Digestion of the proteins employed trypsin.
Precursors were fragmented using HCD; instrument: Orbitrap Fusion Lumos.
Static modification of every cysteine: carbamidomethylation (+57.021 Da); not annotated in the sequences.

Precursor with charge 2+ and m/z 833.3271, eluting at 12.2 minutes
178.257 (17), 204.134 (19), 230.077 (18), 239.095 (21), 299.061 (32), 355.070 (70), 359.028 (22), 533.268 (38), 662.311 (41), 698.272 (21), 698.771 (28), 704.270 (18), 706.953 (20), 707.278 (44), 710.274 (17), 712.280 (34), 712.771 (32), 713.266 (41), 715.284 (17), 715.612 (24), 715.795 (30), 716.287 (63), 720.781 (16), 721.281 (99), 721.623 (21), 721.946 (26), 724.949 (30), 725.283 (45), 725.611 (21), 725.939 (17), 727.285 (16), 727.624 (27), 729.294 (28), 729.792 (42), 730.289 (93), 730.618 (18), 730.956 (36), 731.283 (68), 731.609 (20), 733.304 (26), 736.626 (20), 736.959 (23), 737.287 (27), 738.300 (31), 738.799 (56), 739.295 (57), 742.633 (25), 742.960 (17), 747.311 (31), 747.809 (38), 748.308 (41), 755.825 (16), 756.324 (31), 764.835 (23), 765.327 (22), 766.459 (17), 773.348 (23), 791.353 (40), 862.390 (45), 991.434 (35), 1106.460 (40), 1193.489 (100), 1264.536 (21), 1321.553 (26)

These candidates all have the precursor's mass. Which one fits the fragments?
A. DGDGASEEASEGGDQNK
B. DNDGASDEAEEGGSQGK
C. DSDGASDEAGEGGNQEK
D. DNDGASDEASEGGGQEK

B. Count of matched b and y ions: 2 for A, 11 for B, 0 for C and 8 for D.

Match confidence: very high
Peak labels: y12 (1193.489), y9 (862.390), y7 (662.311), y8 (791.353), y11 (1106.460), y6 (533.268), y10 (991.434), y14 (1321.553), y8-H2O (773.348), y13 (1264.536), y2 (204.134), b2 (230.077), y15-NH3++ (710.274)